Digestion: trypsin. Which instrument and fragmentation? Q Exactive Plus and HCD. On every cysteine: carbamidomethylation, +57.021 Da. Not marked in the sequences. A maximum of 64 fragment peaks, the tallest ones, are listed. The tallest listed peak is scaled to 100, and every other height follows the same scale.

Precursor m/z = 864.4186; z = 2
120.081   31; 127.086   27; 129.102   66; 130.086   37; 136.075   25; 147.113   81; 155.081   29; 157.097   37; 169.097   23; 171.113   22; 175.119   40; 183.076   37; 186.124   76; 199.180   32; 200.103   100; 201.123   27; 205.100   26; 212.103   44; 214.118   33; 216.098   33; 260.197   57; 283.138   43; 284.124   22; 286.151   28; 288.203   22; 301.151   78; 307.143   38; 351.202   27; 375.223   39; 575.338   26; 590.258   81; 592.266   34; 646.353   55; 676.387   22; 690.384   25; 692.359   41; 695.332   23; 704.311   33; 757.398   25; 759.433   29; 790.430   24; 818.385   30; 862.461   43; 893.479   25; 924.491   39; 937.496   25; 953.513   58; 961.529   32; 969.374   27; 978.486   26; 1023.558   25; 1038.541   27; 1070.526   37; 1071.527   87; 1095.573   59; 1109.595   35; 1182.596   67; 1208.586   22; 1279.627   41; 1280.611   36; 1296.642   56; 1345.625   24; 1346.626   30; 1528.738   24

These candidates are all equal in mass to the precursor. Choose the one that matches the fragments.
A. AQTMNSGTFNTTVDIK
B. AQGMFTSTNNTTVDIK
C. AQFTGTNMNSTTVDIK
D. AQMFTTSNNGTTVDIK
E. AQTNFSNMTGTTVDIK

Option A. b and y ion matches: 14 for A, 8 for B, 8 for C, 7 for D and 8 for E.

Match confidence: confident
Marked peaks:
- immonium F, 120.081
- y1-H2O, 129.102
- y1-NH3, 130.086
- y1, 147.113
- b2-NH3, 183.076
- b2, 200.103
- y2, 260.197
- b3-H2O, 283.138
- b3-NH3, 284.124
- b3, 301.151
- y3, 375.223
- y5, 575.338
- y6, 676.387
- y7, 790.430
- y8, 937.496
- y9, 1038.541
- y10, 1095.573
- y11, 1182.596
- y12-NH3, 1279.627
- y12, 1296.642
- y14, 1528.738